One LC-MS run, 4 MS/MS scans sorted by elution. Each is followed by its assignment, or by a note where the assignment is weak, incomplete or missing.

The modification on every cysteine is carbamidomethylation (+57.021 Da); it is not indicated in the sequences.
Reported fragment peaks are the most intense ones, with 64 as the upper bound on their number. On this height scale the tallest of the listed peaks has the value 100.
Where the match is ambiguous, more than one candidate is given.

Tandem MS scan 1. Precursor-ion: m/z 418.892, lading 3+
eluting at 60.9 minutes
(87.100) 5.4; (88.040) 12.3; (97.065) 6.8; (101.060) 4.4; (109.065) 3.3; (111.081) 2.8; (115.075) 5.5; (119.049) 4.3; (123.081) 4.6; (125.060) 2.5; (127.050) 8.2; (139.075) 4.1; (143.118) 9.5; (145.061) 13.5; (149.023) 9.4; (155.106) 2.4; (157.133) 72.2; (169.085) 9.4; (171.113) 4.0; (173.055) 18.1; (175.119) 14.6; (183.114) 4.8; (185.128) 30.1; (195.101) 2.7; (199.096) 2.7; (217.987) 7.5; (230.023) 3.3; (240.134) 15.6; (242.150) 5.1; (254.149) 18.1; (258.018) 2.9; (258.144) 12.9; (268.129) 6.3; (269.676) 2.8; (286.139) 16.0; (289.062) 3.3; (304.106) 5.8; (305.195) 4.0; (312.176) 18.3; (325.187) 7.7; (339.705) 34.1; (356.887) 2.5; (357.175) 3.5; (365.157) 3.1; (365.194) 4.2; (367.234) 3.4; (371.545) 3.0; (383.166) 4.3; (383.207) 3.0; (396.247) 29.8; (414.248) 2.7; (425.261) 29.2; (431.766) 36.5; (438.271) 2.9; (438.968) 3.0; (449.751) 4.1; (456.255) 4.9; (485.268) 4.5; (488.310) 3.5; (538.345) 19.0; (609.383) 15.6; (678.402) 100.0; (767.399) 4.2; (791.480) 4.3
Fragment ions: none made
Putative peptide: not identified

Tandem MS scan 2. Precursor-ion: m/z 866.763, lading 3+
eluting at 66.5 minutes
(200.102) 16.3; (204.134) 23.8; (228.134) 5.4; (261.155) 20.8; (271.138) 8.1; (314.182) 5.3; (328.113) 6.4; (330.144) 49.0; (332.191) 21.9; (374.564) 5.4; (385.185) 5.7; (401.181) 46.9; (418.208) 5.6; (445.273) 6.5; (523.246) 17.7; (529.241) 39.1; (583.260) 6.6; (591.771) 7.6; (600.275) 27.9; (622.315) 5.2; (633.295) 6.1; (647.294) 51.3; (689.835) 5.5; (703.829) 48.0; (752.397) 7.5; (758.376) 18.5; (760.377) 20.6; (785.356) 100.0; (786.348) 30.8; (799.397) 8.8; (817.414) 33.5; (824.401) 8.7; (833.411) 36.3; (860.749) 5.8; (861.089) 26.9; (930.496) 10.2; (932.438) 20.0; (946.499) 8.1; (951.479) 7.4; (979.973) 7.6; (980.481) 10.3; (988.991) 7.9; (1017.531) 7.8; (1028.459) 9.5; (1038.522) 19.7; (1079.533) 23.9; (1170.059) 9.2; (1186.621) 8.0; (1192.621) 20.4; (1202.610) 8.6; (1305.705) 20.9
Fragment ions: 261.155: y2 +NK, 523.246: y4 +FD, 622.315: y5 +V, 951.479: y8 +ESL, 1079.533: y9 +Q, 1192.621: y10 +L, 1305.705: y11 +L, 1028.459: b9, 583.260: b10²⁺ +H, 647.294: b11²⁺ +Q, 703.829: b12²⁺ +L, 760.377: b13²⁺ +L, 824.401: b14²⁺ +Q, 932.438: b16²⁺ +ES, 988.991: b17²⁺ +L, 1038.522: b18²⁺ +V, 979.973: b17-H2O²⁺, 980.481: b17-NH3²⁺, 860.749: parent-H2O³⁺, 861.089: parent-NH3³⁺
Putative peptide: S(fo)NIDRLEGDHQLLQESLVFDNK
Probability: 0.25
Runners-up: none found

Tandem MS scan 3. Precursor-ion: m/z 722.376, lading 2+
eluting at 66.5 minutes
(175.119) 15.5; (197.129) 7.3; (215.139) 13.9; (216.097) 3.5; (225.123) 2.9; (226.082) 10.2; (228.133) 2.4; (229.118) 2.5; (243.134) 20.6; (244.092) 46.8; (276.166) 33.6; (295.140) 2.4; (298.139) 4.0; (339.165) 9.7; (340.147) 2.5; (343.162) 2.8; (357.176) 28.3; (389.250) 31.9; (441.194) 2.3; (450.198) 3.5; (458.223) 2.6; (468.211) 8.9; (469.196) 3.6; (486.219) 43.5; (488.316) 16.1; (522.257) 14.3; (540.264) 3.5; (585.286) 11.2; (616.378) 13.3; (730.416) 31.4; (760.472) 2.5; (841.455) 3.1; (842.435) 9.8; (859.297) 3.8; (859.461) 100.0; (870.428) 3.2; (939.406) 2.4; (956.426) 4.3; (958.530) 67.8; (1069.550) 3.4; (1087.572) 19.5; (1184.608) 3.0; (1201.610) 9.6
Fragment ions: 175.119: y1 +R, 276.166: y2 +T, 389.250: y3 +L, 488.316: y4 +V, 616.378: y5 +Q, 730.416: y6 +N, 859.461: y7 +E, 958.530: y8 +V, 1087.572: y9 +E, 1201.610: y10 +N, 243.134: b2 +T(fo)I, 357.176: b3 +N, 486.219: b4 +E, 585.286: b5 +V, 956.426: b8 +ENQ, 841.455: y7-H2O, 842.435: y7-NH3, 225.123: b2-H2O, 339.165: b3-H2O, 340.147: b3-NH3, 468.211: b4-H2O, 469.196: b4-NH3, 939.406: b8-NH3, 215.139: a2, 458.223: a4, 216.097: int(NE-CO), 226.082: int(NE-H2O), 228.133: int(IN), 229.118: int(EV), 244.092: int(NE), 343.162: int(NEV)
Putative peptide: T(fo)INEVENQVLTR
Probability: 0.45
Runners-up: (fo)-TINEVENQVLTR, 0.40
The doubt is over which residue is modified.
Protein: Alpha-actinin-3 (Actn3, O88990)

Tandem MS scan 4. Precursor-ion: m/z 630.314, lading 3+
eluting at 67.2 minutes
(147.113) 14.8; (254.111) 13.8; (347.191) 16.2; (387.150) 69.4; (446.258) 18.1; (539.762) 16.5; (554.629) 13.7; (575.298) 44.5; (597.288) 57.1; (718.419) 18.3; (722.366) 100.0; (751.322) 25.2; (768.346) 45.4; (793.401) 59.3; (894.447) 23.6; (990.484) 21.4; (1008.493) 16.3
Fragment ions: 147.113: y1 +K, 347.191: y3 +AE, 446.258: y4 +V, 575.298: y5 +E, 722.366: y6 +F, 793.401: y7 +A, 894.447: y8 +T, 1008.493: y9 +N, 387.150: b3 +(fo)-KDD, 597.288: b5 +PI, 768.346: b7 +GN, 990.484: y9-H2O, 254.111: b2-H2O, 751.322: b7-NH3, 539.762: b10-H2O²⁺
Putative peptide: (fo)-KDDPIGNLNTAFEVAEK
Probability: 0.90
Runners-up: none found
Elemental formula: C82H129N21O30
Cleavages seen: 11 of 16
Protein: Alpha-actinin-3 (Actn3, O88990)

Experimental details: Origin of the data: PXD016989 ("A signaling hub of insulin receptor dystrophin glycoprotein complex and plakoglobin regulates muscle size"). Organism: Mus musculus. Recorded for this sample: extract: anion exchange (Resource Q) protein complex fraction, SDS-PAGE lane in-gel digest. Digestion: trypsin. MS/MS on Q Exactive, fragmentation by HCD.